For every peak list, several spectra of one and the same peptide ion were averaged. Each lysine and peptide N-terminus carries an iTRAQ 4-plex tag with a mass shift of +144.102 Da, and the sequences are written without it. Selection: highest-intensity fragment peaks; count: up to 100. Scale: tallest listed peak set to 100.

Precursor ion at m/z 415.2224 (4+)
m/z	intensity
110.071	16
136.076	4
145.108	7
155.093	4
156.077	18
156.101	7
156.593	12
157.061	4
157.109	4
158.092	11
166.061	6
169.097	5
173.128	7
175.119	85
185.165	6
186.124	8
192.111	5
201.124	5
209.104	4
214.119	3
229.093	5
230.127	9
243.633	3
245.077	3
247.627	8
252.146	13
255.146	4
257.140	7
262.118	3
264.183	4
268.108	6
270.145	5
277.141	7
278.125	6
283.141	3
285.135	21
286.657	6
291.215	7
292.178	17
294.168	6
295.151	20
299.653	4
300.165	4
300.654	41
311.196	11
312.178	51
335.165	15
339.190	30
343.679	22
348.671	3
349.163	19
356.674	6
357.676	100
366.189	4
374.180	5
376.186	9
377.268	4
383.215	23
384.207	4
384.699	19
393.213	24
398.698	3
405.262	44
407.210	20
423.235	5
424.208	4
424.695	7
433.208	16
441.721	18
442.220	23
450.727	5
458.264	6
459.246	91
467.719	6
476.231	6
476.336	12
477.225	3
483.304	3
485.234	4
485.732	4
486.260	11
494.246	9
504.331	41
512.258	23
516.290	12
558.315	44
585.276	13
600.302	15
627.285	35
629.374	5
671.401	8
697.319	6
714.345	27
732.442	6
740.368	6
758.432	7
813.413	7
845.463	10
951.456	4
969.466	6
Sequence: GHFNNVSSLVFHR
Reliability: 99%
Other contenders: n/a
Modified residues: only the fixed ones
Molecular formula: C72[13C]3H112N23[15N]O19
Theoretical neutral mass: 1656.8607 Da
Bond coverage: 11 of 12
Stretches of unproven order: G1-H2
Fragment matches:
mz,ion
110.071,H immonium
145.108,whole tag
156.593,y2++
157.109,y1-H2O+
158.092,y1-NH3+
173.128,internal SL-CO
175.119,y1+
186.124,internal NV-CO
201.124,internal SL
214.119,internal NV
229.093,internal NN
230.127,y3++
243.633,b3++
257.140,internal HF-CO
262.118,internal FN
285.135,internal HF
294.168,y2-H2O+
295.151,y2-NH3+
300.654,b4++
311.196,a2+
312.178,y2+
339.190,b2+
348.671,b5-H2O++
349.163,b5-NH3++
357.676,b5++
384.207,internal VFH
398.698,b6-NH3++
407.210,b6++
423.235,y7++
441.721,b7-H2O++
442.220,y3-NH3+
450.727,b7++
458.264,a3+
459.246,y3+
485.234,b8-H2O++
485.732,b8-NH3++
486.260,b3+
494.246,b8++
558.315,y4+
600.302,b4+
671.401,y5+
697.319,b5-NH3+
714.345,b5+
758.432,y6+
813.413,b6+
845.463,y7+
969.466,b8-H2O+

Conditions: Sample origin: Plasmodium falciparum. The peptide ions were fragmented by HCD.